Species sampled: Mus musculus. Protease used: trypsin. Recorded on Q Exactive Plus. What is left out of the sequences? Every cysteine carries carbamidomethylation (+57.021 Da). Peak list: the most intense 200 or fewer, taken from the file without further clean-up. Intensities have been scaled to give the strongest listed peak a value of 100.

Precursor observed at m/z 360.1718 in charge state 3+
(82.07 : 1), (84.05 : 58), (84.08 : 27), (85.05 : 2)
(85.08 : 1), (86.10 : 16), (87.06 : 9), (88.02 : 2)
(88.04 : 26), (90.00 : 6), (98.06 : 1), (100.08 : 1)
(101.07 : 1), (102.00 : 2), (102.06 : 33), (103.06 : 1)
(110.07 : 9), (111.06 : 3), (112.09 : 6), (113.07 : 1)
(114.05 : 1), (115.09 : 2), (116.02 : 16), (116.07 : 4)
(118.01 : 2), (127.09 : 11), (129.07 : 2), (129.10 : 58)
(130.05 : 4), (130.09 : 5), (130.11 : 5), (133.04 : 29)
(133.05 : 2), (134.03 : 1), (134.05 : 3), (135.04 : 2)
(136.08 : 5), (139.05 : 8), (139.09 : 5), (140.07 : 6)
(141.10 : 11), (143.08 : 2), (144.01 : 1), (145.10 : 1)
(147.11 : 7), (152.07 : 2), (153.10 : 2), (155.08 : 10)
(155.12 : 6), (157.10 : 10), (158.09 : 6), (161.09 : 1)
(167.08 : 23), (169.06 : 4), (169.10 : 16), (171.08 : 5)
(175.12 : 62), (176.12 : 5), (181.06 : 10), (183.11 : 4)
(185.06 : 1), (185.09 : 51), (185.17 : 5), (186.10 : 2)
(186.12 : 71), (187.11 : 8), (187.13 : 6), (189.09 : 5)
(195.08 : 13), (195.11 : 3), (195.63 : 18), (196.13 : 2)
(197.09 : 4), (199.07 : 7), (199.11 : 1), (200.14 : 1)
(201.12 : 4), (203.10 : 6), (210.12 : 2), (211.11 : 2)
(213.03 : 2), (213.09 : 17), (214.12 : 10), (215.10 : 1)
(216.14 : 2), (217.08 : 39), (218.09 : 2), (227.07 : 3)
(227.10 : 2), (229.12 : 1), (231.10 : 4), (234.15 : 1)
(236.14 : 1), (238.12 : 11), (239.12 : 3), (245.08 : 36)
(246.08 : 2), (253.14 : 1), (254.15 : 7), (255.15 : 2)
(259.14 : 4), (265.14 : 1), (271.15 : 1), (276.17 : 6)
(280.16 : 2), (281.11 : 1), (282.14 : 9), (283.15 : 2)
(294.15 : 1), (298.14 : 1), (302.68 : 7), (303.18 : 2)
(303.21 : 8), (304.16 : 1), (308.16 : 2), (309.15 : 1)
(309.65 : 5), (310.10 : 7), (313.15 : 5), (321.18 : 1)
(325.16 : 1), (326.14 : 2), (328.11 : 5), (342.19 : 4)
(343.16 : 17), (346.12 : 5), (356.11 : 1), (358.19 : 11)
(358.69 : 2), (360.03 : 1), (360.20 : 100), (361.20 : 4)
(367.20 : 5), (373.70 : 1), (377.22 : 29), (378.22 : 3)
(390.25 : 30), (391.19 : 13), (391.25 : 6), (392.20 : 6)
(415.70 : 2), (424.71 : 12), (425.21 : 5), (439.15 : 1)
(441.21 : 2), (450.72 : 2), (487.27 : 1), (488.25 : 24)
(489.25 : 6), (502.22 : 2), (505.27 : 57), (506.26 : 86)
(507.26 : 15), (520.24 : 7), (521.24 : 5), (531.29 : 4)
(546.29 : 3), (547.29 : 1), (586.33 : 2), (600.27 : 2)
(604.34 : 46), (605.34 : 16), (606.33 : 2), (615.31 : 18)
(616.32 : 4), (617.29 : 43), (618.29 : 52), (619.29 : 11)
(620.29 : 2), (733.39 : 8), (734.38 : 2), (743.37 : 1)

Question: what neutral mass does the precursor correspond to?
(m/z − 1.00728) × 3 = 1077.494 Da.

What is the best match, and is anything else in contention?
(ac)-STDEVDSKR (prob. 90%)

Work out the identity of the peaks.
84.05 E-H2O immonium, 84.08 K-NH3 immonium, 85.05 E-H2O immonium 13C, 85.08 K-NH3 immonium 13C, 88.04 D immonium, 102.06 a(1), 103.06 a(1) 13C, 112.09 R-NH3 immonium, 130.05 b(1), 158.09 y(1)-NH3, 175.12 y(1), 176.12 y(1) 13C, 195.63 y(3)++, 196.13 y(3)++ 13C, 203.10 a(2), 213.09 b(2)-H2O, 231.10 b(2), 253.14 y(4)++, 302.68 y(5)++, 303.18 y(5)++ 13C, 303.21 y(2), 328.11 b(3)-H2O, 346.12 b(3), 358.19 y(6)-H2O++, 358.69 y(6)-H2O++ 13C, 367.20 y(6)++, 390.25 y(3), 391.25 y(3) 13C, 415.70 y(7)-H2O++, 424.71 y(7)++, 425.21 y(7)++ 13C, 487.27 y(4)-H2O, 488.25 y(4)-NH3, 489.25 y(4)-NH3 13C, 505.27 y(4), 586.33 y(5)-H2O, 604.34 y(5), 733.39 y(6)

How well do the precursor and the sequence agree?
Theory gives m/z 360.1719; the error is then -0.2 ppm.

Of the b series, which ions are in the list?
b1, b2 and b3.